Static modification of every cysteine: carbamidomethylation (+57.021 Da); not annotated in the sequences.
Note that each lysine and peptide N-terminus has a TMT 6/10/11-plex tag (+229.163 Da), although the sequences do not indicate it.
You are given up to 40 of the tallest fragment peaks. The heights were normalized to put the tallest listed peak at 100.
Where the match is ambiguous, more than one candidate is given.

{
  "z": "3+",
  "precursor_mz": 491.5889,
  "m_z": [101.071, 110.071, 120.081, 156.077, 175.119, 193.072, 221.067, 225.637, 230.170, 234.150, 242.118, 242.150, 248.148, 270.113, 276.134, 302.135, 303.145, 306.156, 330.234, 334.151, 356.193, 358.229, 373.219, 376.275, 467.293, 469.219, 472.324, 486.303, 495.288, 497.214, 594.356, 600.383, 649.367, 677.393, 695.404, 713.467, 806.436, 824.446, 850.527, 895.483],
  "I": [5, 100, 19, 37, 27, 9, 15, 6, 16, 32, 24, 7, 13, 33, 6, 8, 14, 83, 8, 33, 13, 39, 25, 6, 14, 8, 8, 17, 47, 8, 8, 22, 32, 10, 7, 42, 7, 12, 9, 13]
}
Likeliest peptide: QHVTEAFQFH
ID confidence: 0.99
Error: +2.6 ppm | Backbone bonds with an ion: 8 of 9 | Residues the ladder does not order: F7-Q8
Peak annotations:
  110.071 imm H
  495.288 b2
  358.229 b1
  156.077 y1
  120.081 imm F
  230.170 whole tag
  467.293 a2
  303.145 y2
  895.483 b6
  248.148 b2++
  824.446 b5
  677.393 b4-H2O
  302.135 internal-TEA
  330.234 a1
  594.356 b3
  806.436 b5-H2O
  695.404 b4
  276.134 internal-FQ
  101.071 imm Q

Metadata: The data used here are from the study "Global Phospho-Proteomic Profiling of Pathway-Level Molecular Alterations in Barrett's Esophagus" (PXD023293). Biological source: Homo sapiens. Sample conditions: material: esophageal biopsy; multiplexed: Barrett's esophagus, paired adjacent normal and non-Barrett's control biopsies. Proteins were proteolysed with trypsin. Instrument | Q Exactive HF-X. Fragment m/z values are singly charged equivalents where a charge could be assigned, and as recorded otherwise.